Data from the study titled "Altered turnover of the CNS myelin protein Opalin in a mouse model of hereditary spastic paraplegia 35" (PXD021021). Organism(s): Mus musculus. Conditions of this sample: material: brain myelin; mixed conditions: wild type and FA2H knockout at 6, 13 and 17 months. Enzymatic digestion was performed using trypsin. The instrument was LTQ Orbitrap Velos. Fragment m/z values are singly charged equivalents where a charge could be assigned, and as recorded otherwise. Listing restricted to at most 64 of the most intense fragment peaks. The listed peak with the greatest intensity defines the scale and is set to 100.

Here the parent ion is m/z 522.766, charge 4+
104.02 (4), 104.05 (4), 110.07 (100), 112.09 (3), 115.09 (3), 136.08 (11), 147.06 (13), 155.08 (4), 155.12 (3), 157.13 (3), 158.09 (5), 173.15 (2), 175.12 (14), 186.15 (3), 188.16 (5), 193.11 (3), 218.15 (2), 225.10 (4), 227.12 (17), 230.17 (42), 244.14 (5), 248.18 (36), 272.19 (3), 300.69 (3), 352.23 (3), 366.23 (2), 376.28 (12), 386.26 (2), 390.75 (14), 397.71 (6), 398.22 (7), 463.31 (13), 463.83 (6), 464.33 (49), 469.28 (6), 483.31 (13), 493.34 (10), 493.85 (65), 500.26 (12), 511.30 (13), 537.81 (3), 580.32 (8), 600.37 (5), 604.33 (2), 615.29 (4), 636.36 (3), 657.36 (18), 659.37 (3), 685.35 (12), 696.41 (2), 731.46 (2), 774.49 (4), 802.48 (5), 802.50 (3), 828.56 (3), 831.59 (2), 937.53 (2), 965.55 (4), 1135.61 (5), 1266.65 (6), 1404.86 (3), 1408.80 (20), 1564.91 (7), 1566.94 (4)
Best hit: SRPGLC(+71.04)HMYK(+229.16)DSHTR, 0.99
Mods: propionamide on C6 and a TMT 6/10/11-plex tag on K10
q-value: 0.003
Protein match: Isoform 4 of Myelin basic protein (Mbp, P04370-4)
Position in protein: 74-88
Organism: Mus musculus
Order not shown by the fragments: S1-R2, P3-G4, Y9-K10, S12-T14
Interpreted peaks: immonium H 110.07 | cleaved tag 230.17 | a6 657.36 | b2-NH3 227.12 | y1 175.12 | b5 511.30 | y4 500.26 | b6 685.35 | immonium Y 136.08 | b4 398.22 | y8 1266.65 | y7 1135.61 | b2 244.14 | y1-NH3 158.09 | y5 615.29 | immonium M 104.05 | immonium R-NH3 112.09 | internal-YK(+229.16)D 636.36